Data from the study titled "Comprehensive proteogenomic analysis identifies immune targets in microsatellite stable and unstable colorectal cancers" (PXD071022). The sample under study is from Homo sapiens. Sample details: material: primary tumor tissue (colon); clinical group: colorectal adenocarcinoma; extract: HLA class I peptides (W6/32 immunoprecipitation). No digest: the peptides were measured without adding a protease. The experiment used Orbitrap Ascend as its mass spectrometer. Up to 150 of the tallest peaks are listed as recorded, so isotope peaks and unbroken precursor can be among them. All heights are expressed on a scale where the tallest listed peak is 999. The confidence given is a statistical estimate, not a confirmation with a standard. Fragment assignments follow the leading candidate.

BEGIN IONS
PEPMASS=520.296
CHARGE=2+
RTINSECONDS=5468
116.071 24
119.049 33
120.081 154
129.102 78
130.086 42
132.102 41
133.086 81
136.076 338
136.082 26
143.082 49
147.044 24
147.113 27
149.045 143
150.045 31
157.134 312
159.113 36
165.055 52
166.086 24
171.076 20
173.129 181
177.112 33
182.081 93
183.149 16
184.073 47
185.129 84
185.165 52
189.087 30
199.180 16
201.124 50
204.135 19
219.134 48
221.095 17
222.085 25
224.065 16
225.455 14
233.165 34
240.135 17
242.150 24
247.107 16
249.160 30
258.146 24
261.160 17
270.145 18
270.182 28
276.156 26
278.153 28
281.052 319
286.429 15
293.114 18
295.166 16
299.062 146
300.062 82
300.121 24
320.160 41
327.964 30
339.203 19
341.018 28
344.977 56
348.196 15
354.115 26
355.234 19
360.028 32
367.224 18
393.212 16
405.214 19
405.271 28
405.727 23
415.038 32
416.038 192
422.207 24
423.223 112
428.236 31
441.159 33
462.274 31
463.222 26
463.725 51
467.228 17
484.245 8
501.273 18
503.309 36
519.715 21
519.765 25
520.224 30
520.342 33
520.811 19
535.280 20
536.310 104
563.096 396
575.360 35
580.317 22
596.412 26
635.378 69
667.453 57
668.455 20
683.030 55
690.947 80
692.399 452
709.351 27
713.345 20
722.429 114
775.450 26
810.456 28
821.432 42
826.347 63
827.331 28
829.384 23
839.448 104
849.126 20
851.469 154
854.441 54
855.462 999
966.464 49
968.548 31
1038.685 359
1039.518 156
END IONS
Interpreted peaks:
imm F	120.081
y1-H2O	129.102
y1-NH3	130.086
imm Y	136.076
y1	147.113
a2	157.134
b2	185.129
y2-H2O	258.146
internal GVL	270.182
y2	276.156
internal YGV	320.160
b3	348.196
b4	405.214
y3	423.223
y7^2	428.236
y4	536.310
y5	635.378
y6	692.399
y7	855.462
y8	968.548
Putative peptide: ALYGVLFEK
Chance of being right: 99%
Modified residues: none; Elemental formula: C51H78N10O13; Share of listed intensity explained: 38%; Bonds covered: 8 of 8; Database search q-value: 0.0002